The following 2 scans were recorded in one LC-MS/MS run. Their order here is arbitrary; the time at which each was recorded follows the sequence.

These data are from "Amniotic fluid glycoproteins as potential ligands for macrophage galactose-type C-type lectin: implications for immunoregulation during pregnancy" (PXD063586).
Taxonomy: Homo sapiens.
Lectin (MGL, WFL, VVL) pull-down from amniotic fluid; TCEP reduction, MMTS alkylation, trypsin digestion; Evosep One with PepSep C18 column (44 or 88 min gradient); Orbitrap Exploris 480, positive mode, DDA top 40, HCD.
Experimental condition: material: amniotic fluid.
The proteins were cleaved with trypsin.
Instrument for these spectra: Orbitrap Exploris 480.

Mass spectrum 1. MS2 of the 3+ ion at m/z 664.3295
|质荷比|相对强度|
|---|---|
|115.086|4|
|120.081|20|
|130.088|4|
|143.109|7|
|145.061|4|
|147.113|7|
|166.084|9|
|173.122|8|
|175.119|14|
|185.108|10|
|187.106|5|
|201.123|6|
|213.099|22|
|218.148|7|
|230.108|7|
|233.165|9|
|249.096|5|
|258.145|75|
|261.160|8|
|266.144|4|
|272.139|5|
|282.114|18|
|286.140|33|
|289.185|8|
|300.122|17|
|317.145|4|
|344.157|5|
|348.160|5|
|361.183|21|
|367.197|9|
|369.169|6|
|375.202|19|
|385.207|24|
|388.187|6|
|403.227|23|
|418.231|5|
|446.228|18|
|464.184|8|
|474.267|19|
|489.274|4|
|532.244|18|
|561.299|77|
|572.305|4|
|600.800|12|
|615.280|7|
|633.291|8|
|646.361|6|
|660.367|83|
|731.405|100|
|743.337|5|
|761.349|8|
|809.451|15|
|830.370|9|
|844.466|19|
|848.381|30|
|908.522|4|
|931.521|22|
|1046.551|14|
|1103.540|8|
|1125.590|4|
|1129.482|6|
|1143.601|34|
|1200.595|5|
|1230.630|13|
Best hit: GDIVM(ox)TQSPDSLAVSLGER
Probability: 99%
Alternative assignments: none in contention
Peaks accounted for:
- a(2), 145.061
- y(1), 175.119
- internal-VS, 187.106
- internal-SL, 201.123
- a(3), 258.145
- b(3), 286.140
- internal-SPD, 300.122
- internal-TQS, 317.145
- y(3)-NH3, 344.157
- internal-VM(ox)T, 348.160
- y(3), 361.183
- b(4)-H2O, 367.197
- b(4), 385.207
- internal-M(ox)TQS, 464.184
- y(4), 474.267
- b(5), 532.244
- y(5), 561.299
- y(11)^2+, 572.305
- b(6)-H2O, 615.280
- b(6), 633.291
- y(6), 660.367
- y(7), 731.405
- b(7)-H2O, 743.337
- b(7), 761.349
- b(8)-H2O, 830.370
- b(8), 848.381
- y(9), 931.521
- y(10), 1046.551
- y(11)-H2O, 1125.590
- b(11)-H2O, 1129.482
- y(11), 1143.601
- y(12), 1230.630
tR = 29.4 min

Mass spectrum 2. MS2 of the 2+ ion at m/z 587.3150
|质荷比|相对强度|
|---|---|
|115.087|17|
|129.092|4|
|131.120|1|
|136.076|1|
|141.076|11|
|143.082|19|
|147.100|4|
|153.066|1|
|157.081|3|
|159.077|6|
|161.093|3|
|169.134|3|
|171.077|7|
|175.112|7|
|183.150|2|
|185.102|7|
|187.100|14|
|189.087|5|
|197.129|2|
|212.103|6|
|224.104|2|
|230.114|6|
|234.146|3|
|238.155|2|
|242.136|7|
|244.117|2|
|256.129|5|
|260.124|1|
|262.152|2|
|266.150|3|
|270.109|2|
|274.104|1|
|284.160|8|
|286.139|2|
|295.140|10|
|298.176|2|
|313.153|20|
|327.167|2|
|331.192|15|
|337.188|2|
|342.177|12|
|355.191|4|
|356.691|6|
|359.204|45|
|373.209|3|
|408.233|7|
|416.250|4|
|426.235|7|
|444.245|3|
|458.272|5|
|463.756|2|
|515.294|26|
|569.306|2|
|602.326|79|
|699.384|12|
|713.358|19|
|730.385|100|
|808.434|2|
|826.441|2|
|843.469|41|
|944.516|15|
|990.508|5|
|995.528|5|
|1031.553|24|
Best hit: AASTLQSGVPSR
Probability: 99%
Alternative assignments: none in contention
Peaks accounted for:
- a(2), 115.087
- b(2), 143.082
- internal-AS, 159.077
- internal-ST-CO, 161.093
- internal-VP-CO, 169.134
- internal-ST-H2O, 171.077
- internal-ST, 189.087
- internal-VP, 197.129
- b(3)-H2O, 212.103
- b(3), 230.114
- internal-AST, 260.124
- y(2), 262.152
- internal-VPS-H2O, 266.150
- internal-VPS, 284.160
- b(4)-H2O, 313.153
- y(3)-NH3, 342.177
- y(7)-H2O^2+, 356.691
- y(3), 359.204
- internal-ASTL, 373.209
- a(5), 416.250
- b(5)-H2O, 426.235
- b(5), 444.245
- y(4), 458.272
- y(9)-H2O^2+, 463.756
- y(5), 515.294
- y(6), 602.326
- y(7)-NH3, 713.358
- y(7), 730.385
- y(8)-NH3, 826.441
- y(8), 843.469
- y(9), 944.516
- y(10), 1031.553
tR = 11.1 min